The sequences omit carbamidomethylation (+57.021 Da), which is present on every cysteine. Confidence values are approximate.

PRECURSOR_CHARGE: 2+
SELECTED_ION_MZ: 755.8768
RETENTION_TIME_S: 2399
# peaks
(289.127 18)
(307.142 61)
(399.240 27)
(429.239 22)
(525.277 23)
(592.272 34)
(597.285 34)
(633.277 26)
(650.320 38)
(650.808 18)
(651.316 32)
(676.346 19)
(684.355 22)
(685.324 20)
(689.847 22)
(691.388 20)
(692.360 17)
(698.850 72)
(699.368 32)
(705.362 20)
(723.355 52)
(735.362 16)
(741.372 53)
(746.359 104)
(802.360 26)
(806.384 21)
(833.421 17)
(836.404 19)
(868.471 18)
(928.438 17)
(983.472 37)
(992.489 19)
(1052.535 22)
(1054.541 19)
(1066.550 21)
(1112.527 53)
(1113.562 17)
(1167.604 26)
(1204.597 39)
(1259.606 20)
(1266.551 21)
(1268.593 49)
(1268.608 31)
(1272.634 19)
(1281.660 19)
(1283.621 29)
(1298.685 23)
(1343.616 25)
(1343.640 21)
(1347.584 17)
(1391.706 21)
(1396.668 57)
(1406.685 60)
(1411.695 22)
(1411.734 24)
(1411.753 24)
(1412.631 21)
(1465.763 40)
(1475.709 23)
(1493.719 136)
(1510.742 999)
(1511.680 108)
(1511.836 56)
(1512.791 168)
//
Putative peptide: NKGVQ(+0.98)FMLDAVCK
Match confidence: 0.99
Intensity explained: 46% | Precursor neutral mass: 1509.739 Da
Fragment annotation:
1510.742,precursor
698.850,y12^2+
307.142,y2
1112.527,y9
1204.597,b11
983.472,y8
597.285,y10-H2O^2+
592.272,y5
1268.608,y11
399.240,b4
689.847,y12-H2O^2+
806.384,b7
705.362,y6
836.404,y7
1347.584,b12-NH3

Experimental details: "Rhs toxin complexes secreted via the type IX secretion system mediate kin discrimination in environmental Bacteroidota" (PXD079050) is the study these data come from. Taxon: Chryseobacterium nematophagum. Protein digestion was performed with trypsin. Data were collected on timsTOF HT.